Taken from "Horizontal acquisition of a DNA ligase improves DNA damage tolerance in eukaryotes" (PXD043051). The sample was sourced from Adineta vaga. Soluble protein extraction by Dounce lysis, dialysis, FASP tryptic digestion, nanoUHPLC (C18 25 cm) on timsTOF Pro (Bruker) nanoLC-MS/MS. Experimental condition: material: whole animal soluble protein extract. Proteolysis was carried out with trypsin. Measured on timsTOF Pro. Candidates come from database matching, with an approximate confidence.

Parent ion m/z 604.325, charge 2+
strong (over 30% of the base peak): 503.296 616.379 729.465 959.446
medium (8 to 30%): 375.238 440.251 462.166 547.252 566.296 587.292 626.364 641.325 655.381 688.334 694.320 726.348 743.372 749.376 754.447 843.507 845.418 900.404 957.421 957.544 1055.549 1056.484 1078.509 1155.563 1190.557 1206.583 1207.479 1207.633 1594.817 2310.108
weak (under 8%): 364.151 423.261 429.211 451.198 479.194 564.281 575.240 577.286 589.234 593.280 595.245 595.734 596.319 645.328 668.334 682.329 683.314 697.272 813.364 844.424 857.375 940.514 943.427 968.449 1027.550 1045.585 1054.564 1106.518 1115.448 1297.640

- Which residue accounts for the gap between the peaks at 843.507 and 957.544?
  The gap comes to 114.037. The residue that fits is asparagine (N), residue mass 114.043.

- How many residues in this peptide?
  Residues: 10.

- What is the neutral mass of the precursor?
  1206.635 Da. Working: subtract the proton mass 1.00728 from the m/z, then multiply by 2.

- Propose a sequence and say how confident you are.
  YSNNILQVTR 99%

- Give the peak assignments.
  375.238: y3, 429.211: int SNNI, 451.198: a4, 462.166: b4-NH3, 479.194: b4, 503.296: y4, 616.379: y5, 688.334: b6-NH3, 729.465: y6, 843.507: y7, 957.544: y8, 1027.550: y9-NH3
Likely also present: SKPSIAAVVGSMDAHPSR (3+), giving 655.381: b7, 682.329: y6, 754.447: b8, 900.404: y8, 957.421: y9, 1155.563: y11, 1297.640: y13, 1594.817: y16